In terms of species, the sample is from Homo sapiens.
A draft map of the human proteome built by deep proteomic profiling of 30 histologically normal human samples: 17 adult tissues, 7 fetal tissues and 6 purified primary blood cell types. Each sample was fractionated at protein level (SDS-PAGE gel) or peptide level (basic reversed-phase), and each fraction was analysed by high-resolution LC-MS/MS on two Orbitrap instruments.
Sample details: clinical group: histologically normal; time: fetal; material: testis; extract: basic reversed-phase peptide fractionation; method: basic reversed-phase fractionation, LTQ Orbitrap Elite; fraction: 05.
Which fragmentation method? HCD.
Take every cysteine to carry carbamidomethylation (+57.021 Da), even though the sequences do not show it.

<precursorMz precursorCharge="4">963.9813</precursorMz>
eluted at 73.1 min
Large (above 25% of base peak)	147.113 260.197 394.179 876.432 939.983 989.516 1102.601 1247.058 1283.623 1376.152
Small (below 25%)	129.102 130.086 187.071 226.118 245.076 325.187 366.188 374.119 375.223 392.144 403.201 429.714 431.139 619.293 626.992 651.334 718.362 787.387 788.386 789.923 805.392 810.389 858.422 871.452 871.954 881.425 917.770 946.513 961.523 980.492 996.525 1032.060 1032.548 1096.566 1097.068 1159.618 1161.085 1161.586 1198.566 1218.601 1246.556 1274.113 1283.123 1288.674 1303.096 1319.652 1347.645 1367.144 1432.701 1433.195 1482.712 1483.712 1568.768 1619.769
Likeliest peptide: [+43.0058]-VNHPQVSALLGEEDEEALHYLTRVEVTEFEDIK, very high
Mods: carbamylation on the N-terminus
Molecular formula: C169H262N44O59
Matched intensity: 86%
Backbone bonds with an ion: 22 of 32
Species: Homo sapiens
Measured neutral mass: 3851.896 Da
What each peak is: [(989.52, "b9"), (876.43, "b8"), (260.20, "y2"), (1376.15, "y23(2+)"), (147.11, "y1"), (939.98, "y15(2+)"), (1102.60, "b10"), (394.18, "b3"), (1283.62, "y21(2+)+i"), (1433.20, "y24(2+)+i"), (366.19, "a3"), (858.42, "b8-H2O"), (429.71, "b8-H2O(2+)"), (871.95, "y14(2+)+i"), (1097.07, "y18(2+)+i"), (1218.60, "y20(2+)"), (226.12, "int PQ"), (996.53, "y16(2+)"), (129.10, "y1-H2O"), (375.22, "y3"), (1161.59, "y19(2+)+i"), (718.36, "b6"), (871.45, "y14(2+)"), (805.39, "b7"), (1283.12, "y21(2+)"), (1096.57, "y18(2+)"), (187.07, "int GE"), (1159.62, "b11"), (1432.70, "y24(2+)"), (130.09, "y1-NH3"), (619.29, "b5"), (325.19, "int PQV"), (917.77, "y23(3+)"), (651.33, "y5"), (789.92, "y13(2+)"), (881.43, "y7"), (1347.65, "y22(2+)"), (403.20, "b7(2+)"), (374.12, "int EED"), (787.39, "b7-H2O"), (245.08, "int ED"), (1288.67, "b12"), (1198.57, "b31(3+)"), (1274.11, "y21-H2O(2+)"), (1367.14, "y23-H2O(2+)"), (980.49, "y8"), (626.99, "y15(3+)"), (392.14, "int FED"), (431.14, "int GEED"), (1161.09, "y19(2+)"), (961.52, "a9")]